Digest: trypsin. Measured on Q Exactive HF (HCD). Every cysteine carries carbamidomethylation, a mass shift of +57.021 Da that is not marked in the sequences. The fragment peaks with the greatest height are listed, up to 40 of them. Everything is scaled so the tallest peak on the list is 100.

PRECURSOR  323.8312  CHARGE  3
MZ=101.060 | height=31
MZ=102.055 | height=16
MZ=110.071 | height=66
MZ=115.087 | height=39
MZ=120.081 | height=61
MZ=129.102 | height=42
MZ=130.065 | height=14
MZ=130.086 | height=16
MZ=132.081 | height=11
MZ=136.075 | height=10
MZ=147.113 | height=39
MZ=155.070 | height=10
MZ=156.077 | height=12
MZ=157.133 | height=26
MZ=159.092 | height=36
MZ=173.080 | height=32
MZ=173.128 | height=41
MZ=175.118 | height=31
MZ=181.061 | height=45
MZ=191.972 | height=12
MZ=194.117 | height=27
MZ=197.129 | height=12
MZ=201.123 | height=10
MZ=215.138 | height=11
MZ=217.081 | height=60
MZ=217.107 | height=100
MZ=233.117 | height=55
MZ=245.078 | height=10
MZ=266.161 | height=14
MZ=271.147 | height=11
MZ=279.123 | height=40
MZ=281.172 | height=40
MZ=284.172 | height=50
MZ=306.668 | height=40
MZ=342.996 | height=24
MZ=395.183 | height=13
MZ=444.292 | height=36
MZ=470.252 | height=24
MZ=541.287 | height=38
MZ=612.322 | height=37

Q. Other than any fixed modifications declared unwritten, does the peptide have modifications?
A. No reportable modification.

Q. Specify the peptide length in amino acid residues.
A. Its length is 8 residues.

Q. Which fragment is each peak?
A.
ion	m/z
y1 +K	147.113
y2 +H	284.172
y3 +W	470.252
y4 +A	541.287
y4++	271.147
y5 +A	612.322
y5++	306.668
b2 +DE	245.078
y1-H2O	129.102
y1-NH3	130.086
y2-H2O	266.161
a2	217.081
AWH internal	395.183
E immonium	102.055
H immonium	110.071
W immonium	159.092

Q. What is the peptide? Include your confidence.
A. DELAAWHK (99%)